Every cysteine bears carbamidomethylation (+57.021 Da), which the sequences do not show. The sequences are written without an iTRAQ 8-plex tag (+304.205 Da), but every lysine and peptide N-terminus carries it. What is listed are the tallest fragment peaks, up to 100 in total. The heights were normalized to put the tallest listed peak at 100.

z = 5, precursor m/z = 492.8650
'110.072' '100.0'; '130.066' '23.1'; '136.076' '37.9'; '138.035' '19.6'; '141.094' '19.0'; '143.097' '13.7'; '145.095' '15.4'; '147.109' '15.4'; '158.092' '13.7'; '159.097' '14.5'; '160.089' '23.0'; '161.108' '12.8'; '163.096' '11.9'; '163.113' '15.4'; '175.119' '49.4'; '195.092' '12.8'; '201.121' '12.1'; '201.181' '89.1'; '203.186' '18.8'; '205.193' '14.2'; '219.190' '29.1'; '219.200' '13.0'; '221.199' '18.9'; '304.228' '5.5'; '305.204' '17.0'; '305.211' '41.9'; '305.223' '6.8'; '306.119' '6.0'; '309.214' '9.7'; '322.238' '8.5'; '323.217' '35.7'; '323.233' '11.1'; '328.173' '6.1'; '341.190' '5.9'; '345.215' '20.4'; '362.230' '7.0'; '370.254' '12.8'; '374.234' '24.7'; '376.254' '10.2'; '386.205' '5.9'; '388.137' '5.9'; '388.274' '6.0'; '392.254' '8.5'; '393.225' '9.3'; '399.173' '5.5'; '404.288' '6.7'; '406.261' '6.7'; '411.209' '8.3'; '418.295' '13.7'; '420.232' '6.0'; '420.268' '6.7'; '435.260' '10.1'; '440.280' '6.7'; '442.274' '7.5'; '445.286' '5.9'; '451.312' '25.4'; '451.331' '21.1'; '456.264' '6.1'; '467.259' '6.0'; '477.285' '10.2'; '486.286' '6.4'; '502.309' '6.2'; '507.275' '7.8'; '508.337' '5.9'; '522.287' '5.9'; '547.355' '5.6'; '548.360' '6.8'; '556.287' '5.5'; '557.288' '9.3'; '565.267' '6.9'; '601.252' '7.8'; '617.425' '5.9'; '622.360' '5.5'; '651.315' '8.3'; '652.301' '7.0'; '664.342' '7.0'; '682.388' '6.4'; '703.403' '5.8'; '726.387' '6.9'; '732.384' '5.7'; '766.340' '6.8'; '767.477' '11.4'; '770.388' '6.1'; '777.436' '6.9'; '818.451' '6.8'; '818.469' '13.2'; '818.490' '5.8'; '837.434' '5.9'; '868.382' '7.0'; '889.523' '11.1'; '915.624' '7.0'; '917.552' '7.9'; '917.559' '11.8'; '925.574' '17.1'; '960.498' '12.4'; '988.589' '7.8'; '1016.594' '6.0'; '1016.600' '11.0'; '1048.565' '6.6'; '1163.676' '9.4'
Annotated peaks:
110.072	immonium H
175.119	y1
305.211	tag ion
345.215	b3^2
158.092	y1-NH3
418.295	b1
818.469	b4
960.498	y9
1016.600	b6
1163.676	b7
917.552	b5
682.388	b9^2
Interpretation: LRN[Deamidated]EVVFAEHGAVATDDRR - 45%

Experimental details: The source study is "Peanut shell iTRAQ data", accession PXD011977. Derived from Arachis hypogaea. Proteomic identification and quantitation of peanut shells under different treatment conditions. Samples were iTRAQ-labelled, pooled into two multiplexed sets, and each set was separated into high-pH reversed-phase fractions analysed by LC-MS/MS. Experimental condition: run type: fraction series; material: shell; extract: high-pH reversed-phase peptide fraction; itraq channels: mixed treatment conditions. The peptides come from proteins digested with trypsin. Recorded on TripleTOF 5600.